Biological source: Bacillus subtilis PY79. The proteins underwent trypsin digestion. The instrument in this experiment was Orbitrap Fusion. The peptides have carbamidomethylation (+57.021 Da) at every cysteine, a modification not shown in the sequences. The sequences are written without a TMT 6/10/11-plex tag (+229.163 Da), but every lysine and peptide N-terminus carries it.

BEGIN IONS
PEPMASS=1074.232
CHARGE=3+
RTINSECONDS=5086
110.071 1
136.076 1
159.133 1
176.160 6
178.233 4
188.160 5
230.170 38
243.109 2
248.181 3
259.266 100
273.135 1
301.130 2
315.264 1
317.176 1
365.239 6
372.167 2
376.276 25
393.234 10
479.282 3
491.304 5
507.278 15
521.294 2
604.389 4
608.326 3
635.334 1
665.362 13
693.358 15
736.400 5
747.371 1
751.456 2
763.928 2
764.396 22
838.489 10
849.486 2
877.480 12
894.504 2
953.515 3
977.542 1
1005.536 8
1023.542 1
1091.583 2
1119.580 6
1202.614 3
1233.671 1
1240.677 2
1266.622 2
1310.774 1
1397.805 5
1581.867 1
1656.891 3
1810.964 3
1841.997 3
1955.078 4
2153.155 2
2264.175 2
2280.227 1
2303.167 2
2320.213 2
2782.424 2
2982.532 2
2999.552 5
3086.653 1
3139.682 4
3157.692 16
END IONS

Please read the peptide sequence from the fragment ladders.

At charge 3+, a precursor m/z of 1074.232 gives a neutral mass of 3219.674 Da.

y series, read from the C-terminus, beginning at water plus a proton (19.018):
y1 376.276: +357.258 = K(+229.16)
y2 491.304: +115.028 = D
y3 604.389: +113.085 = L/I
y4 751.456: +147.067 = F
y5 838.489: +87.033 = S
y6 953.515: +115.026 = D
y7 1310.774: +357.259 = K(+229.16)
y8 1397.805: +87.031 = S
y 1841.997: +444.192 = a gap of unknown composition
y 1955.078: +113.081 = L/I
Step from the last y ion to MH+: 1265.60 = a gap of unknown composition

b ions in order from the N-terminus, measured from a proton (1.007):
b1 393.234: +392.227 = Y with the terminal +229.16
b2 507.278: +114.044 = N
b3 693.358: +186.080 = W
b4 764.396: +71.038 = A
b5 877.480: +113.084 = L/I
b6 1005.536: +128.056 = Q
b7 1119.580: +114.044 = N
b8 1266.622: +147.042 = M(+15.99)

Result: YNWALQNM(+15.99)L{444.192}SKDSFLDK, incomplete where a mass is shown. Leu and Ile weigh the same, so both are written L.

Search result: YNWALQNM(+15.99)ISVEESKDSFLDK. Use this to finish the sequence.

444.192 Da is SVEE, whose residues add up to 444.186.
The peptide's calculated mass is 3219.673 Da.

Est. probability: 99%
Peaks accounted for:
immonium Y 136.08
cleaved tag 230.17
internal QN 243.11
internal NW-CO 273.14
internal NW 301.13
a1+ 365.24
internal NWA 372.17
y1+ 376.28
b1+ 393.23
a2+ 479.28
y2+ 491.30
b2+ 507.28
y3+ 604.39
a3+ 665.36
b3+ 693.36
a4+ 736.40
b4-NH3+ 747.37
y4+ 751.46
y9++ 763.93
b4+ 764.40
y5+ 838.49
a5+ 849.49
b5+ 877.48
y6+ 953.52
a6+ 977.54
b6+ 1005.54
a7+ 1091.58
b7+ 1119.58
b8-CH4SO+ 1202.61
b8+ 1266.62
y7+ 1310.77
y8+ 1397.81
y12+ 1842.00
y13+ 1955.08
y16-CH4SO+ 2280.23